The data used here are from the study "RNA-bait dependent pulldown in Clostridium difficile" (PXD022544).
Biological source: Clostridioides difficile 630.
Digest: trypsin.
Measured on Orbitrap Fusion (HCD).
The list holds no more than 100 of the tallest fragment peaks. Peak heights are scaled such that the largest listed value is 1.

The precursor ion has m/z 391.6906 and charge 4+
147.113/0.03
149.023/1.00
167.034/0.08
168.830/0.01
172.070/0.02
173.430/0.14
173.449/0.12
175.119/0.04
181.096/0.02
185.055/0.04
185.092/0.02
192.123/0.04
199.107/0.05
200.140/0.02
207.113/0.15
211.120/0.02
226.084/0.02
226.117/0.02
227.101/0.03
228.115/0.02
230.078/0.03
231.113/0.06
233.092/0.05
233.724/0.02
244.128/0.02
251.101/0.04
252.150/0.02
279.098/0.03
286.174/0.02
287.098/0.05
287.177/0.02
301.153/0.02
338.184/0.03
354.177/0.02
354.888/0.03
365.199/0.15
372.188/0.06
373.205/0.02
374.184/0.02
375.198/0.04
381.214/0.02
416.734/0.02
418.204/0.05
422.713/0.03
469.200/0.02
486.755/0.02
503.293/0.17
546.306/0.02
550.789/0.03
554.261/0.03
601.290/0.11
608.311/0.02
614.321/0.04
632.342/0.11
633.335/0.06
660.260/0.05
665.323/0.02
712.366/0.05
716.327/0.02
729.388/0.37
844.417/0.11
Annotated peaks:
  147.113 y1
  503.293 y4
  252.150 y4++
  632.342 y5
  729.388 y6
  365.199 y6++
  844.417 y7
  422.713 y7++
  486.755 y8++
  550.789 y10++
  665.323 y12++
  614.321 y5-H2O
  712.366 y6-NH3
  207.113 a2
  287.098 internal DNG
  372.188 internal GAKD
Ranking: {"AYDNGAKDPEAREK": "confident"}
PTMs: none; Mass error: +0.5 ppm; Share of listed intensity explained: 35%; Bonds covered: 8 of 13; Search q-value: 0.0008; Source protein: Aldehyde-alcohol dehydrogenase (adhE1, Q184F6); Location: 693-706; Taxon: Clostridioides difficile